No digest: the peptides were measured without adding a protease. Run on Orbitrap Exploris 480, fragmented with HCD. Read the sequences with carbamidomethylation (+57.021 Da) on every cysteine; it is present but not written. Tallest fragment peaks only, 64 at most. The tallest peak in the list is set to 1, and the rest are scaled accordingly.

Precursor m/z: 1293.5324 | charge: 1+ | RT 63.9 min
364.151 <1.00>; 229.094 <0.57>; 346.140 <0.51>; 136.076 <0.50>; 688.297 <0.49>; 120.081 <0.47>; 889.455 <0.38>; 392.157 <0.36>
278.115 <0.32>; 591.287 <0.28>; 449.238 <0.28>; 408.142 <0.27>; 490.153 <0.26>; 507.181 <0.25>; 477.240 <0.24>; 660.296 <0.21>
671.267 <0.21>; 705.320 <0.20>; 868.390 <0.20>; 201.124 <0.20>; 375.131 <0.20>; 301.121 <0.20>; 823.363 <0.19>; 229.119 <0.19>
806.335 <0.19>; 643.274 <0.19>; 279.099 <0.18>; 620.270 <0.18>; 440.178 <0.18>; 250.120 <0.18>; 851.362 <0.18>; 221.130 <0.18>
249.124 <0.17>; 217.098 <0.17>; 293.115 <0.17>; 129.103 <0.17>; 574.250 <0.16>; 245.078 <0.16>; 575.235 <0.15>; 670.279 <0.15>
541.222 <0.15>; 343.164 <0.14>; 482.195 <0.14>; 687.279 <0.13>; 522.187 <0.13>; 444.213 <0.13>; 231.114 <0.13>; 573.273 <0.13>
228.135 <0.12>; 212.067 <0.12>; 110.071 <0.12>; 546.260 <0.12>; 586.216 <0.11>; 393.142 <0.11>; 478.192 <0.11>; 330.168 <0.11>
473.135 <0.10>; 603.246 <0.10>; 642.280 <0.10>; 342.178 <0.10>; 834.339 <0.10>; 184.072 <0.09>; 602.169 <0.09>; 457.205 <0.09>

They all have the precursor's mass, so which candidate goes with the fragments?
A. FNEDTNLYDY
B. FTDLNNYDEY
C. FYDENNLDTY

The answer is FTDLNNYDEY, option B. Count the b and y ions that match: 0 for A, 6 for B and 0 for C.

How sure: 99%
Assigned peaks:
m/z 249.12: b2
m/z 364.15: b3
m/z 477.24: b4
m/z 591.29: b5
m/z 705.32: b6
m/z 868.39: b7
m/z 293.12: y2-H2O
m/z 408.14: y3-H2O
m/z 573.27: b5-H2O
m/z 574.25: b5-NH3
m/z 688.30: b6-NH3
m/z 851.36: b7-NH3
m/z 221.13: a2
m/z 330.17: TDL internal
m/z 342.18: LNN internal
m/z 343.16: DLN internal
m/z 392.16: NNY internal
m/z 393.14: NYD internal
m/z 444.21: TDLN internal
m/z 457.21: DLNN internal
m/z 522.19: NYDE internal
m/z 120.08: imm F
m/z 136.08: imm Y